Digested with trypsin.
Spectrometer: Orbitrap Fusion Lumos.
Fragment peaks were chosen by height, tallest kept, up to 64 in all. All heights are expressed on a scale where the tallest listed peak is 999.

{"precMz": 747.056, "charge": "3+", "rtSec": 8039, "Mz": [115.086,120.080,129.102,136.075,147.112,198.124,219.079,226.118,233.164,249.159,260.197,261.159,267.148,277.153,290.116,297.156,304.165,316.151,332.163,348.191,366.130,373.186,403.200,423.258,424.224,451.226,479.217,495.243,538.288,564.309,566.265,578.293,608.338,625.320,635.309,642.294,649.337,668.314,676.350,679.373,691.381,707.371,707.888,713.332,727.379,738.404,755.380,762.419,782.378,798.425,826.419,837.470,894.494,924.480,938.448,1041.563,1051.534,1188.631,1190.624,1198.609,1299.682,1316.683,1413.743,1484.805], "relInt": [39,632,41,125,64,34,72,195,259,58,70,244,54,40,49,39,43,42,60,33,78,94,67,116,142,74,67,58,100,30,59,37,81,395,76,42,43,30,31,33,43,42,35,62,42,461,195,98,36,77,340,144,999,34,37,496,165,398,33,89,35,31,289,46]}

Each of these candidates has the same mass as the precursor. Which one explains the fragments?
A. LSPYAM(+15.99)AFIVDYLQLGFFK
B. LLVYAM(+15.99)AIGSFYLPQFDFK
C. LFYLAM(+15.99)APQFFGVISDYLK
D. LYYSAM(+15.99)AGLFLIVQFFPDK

C, peptide LFYLAM(+15.99)APQFFGVISDYLK.

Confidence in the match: confident
Assigned peaks: y(1) +K 147.112, y(2) +L 260.197, y(3) +Y 423.258, y(4) +D 538.288, y(5) +S 625.320, y(6) +I 738.404, y(7) +V 837.470, y(8) +G 894.494, y(9) +F 1041.563, y(10) +F 1188.631, y(11) +Q 1316.683, y(12) +P 1413.743, y(12)++ 707.371, b(2) +LF 261.159, b(3) +Y 424.224, b(5) +LA 608.338, b(6) +M(+15.99) 755.380, b(7) +A 826.419, b(9) +PQ 1051.534, b(10) +F 1198.609, y(1)-H2O 129.102, b(6)-CH4SO 691.381, b(7)-CH4SO 762.419, a(2) 233.164, a(7) 798.425, int. PQ-CO 198.124, int. AM(+15.99) 219.079, int. PQ 226.118, int. YL-CO 249.159, int. YL 277.153, int. AM(+15.99)A 290.116, int. APQ 297.156, int. FGV 304.165, int. ISD 316.151, int. LAM(+15.99) 332.163, int. YLA 348.191, int. SDY 366.130, int. PQF 373.186, int. LAM(+15.99)A 403.200, int. ISDY 479.217, int. PQFFGV 676.350, imm. F 120.080, imm. Y 136.075